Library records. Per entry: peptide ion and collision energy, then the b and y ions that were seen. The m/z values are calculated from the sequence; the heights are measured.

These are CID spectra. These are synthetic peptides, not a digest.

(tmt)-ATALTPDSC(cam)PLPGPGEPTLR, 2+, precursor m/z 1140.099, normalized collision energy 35
402.255	160 [b2]
473.292	350 [b3]
486.303	230 [y4]
586.376	480 [b4]
615.346	20 [y5]
672.367	10 [y6]
687.424	649 [b5]
769.420	100 [y7]
796.891	20 [y15++]
826.442	60 [y8]
847.414	10 [y16++]
899.504	629 [b7]
923.495	809 [y9]
986.536	60 [b8]
1036.579	30 [y10]
1133.631	10 [y11]
1146.566	60 [b9]
1243.619	30 [b10]
1293.662	90 [y12]
1356.703	420 [b11]
1380.694	999 [y13]
1495.721	70 [y14]
1510.777	50 [b13]
1592.774	959 [y15]
1693.821	270 [y16]
1793.894	100 [b16]
1806.906	100 [y17]
1877.943	60 [y18]
1978.990	60 [y19]

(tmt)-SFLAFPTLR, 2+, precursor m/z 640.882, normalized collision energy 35
288.203	40 [y2]
317.202	220 [b1]
389.251	10 [y3]
464.271	300 [b2]
486.303	270 [y4]
577.355	460 [b3]
633.372	290 [y5]
648.392	410 [b4]
704.409	330 [y6]
795.460	999 [b5]
817.493	250 [y7]
892.513	30 [b6]
964.561	270 [y8]
993.561	190 [b7]
1106.645	150 [b8]

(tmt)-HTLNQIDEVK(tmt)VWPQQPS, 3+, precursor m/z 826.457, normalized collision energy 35
556.273	150 [y5]
590.812	10 [b8++]
742.352	80 [y6]
868.509	220 [b11++]
961.549	999 [b12++]
1010.075	20 [b13++]
1051.573	10 [b7]
1074.104	80 [b14++]
1138.134	300 [b15++]

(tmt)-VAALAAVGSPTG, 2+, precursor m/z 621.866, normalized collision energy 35
274.140	559 [y3]
329.239	10 [b1]
361.172	60 [y4]
400.276	150 [b2]
418.193	210 [y5]
471.313	50 [b3]
517.262	270 [y6]
584.397	230 [b4]
588.299	100 [y7]
655.434	100 [b5]
659.336	30 [y8]
726.471	380 [b6]
772.420	10 [y9]
825.540	619 [b7]
843.457	10 [y10]
882.561	100 [b8]
914.494	10 [y11]
969.593	999 [b9]